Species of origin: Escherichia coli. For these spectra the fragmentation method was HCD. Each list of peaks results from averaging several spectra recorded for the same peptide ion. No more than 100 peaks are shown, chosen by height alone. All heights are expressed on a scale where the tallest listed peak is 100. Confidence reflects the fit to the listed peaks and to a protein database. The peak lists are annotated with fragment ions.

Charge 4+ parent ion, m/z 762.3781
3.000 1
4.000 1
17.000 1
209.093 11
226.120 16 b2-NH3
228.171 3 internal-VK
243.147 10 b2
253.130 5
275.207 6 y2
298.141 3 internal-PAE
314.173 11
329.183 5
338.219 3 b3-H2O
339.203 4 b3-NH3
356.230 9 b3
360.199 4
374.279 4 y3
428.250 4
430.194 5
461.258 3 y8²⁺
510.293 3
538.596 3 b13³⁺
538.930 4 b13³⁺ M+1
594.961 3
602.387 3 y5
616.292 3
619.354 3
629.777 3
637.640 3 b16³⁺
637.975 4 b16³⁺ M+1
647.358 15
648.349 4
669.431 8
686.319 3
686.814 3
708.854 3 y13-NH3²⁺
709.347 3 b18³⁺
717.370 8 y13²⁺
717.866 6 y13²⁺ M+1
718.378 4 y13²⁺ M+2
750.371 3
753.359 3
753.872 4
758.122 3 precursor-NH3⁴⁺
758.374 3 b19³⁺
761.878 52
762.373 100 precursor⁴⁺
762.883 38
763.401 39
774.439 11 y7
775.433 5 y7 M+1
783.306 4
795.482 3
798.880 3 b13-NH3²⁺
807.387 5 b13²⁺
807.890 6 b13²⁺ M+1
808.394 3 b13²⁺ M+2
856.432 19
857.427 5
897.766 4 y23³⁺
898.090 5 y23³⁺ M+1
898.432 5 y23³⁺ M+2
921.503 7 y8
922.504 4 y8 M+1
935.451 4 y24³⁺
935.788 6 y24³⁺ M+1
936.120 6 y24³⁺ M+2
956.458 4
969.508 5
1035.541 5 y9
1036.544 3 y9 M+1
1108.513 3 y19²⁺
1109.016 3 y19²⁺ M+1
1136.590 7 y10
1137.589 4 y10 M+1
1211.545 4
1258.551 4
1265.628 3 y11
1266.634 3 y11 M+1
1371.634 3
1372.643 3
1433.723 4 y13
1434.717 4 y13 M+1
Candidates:
#1 NKISFQIHTYEHDPAETNFGDEVVKK: 0.90
Modified residues: none
Elemental formula: C136H204N36O44
Species: Escherichia coli